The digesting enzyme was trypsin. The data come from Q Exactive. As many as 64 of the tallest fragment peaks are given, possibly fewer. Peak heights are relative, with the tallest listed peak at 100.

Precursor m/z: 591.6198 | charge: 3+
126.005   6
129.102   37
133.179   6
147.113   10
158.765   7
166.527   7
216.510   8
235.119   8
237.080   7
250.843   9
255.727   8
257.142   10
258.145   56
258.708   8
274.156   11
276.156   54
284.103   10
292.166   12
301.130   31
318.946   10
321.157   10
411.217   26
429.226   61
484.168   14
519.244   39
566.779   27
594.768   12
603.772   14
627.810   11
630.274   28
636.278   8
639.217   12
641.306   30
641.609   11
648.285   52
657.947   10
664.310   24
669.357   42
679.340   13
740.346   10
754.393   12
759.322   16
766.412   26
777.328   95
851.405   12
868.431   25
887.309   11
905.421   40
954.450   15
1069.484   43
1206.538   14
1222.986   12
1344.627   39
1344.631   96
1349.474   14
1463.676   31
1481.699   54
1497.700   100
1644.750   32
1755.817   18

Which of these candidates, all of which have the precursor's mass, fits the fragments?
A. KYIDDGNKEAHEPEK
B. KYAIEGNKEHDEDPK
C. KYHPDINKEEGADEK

Option C, KYHPDINKEEGADEK.

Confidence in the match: near certain
Identified fragments: [(129.102, "y1-H2O"), (147.113, "y1"), (235.119, "internal HP"), (258.145, "y2-H2O"), (274.156, "b2-H2O"), (276.156, "y2"), (292.166, "b2"), (301.130, "internal YH"), (321.157, "b5^2"), (411.217, "b3-H2O"), (429.226, "b3"), (519.244, "y5"), (566.779, "y10^2"), (627.810, "b10^2"), (630.274, "y6-H2O"), (641.306, "b5"), (648.285, "y6"), (664.310, "y12-NH3^2"), (740.346, "b13-H2O^2"), (754.393, "b6"), (759.322, "y7-H2O"), (777.328, "y7"), (851.405, "b7-NH3"), (868.431, "b7"), (905.421, "y8"), (1344.627, "y12"), (1463.676, "y13-H2O"), (1481.699, "y13"), (1497.700, "b13"), (1644.750, "y14")]